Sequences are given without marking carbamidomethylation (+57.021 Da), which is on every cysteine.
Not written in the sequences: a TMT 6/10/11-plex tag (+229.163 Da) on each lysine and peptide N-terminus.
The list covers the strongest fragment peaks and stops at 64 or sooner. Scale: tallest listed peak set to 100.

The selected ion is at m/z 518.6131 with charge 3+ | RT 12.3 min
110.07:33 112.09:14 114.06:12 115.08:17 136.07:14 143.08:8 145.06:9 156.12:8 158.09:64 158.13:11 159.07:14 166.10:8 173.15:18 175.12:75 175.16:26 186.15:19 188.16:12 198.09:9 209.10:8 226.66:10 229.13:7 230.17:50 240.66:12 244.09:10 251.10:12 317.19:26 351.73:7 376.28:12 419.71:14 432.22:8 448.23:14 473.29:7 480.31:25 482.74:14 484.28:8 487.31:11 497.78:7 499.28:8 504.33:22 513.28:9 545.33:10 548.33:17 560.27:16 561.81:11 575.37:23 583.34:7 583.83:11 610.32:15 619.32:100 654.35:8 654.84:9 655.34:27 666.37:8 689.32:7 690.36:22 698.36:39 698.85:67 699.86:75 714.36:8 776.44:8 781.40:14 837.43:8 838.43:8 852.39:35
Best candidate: KDYEAGDAAR (99%)
Mods: only the fixed ones; Elemental formula: C61[13C]8H110N16[15N]2O22; Calculated mass: 1552.8251 Da; Precursor error: -4.9 ppm; Matched intensity: 38%; Bonds covered: 7 of 9; Neutral mass: 1552.817 Da; Order not fixed by the main ion series: K1-D2, A5-G6
Ions assigned:
- 619.32: b7++
- 175.12: y1
- 158.09: y1-NH3
- 230.17: whole tag
- 317.19: y3
- 690.36: b9++
- 560.27: y6
- 610.32: b7-H2O++
- 112.09: immonium R-NH3
- 136.07: immonium Y
- 561.81: b6++
- 244.09: int. AGD
- 654.84: b8++
- 432.22: y4
- 689.32: y7
- 229.13: y2-NH3
- 497.78: b4++
- 351.73: b2++

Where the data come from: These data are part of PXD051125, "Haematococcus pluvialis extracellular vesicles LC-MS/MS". The study profiles the proteins of extracellular vesicles isolated from the culture medium of the microalga Haematococcus pluvialis at three growth stages (green vegetative motile, green nonmotile, red nonmotile cyst), grown under high light and sodium acetate stress. Two biological replicates per stage were TMT-labelled, pooled, and fractionated by HPLC before LC-MS/MS. Sample conditions: organism: Haematococcus pluvialis; material: extracellular vesicles from culture medium; treatment: high light (350 µmol/m2/s) and sodium acetate (45 mM) stress; extract: exosome protein extraction kit, tryptic peptides; method: TMT labelling, HPLC fractionation, LC-MS/MS. Enzymatic digestion was performed using trypsin.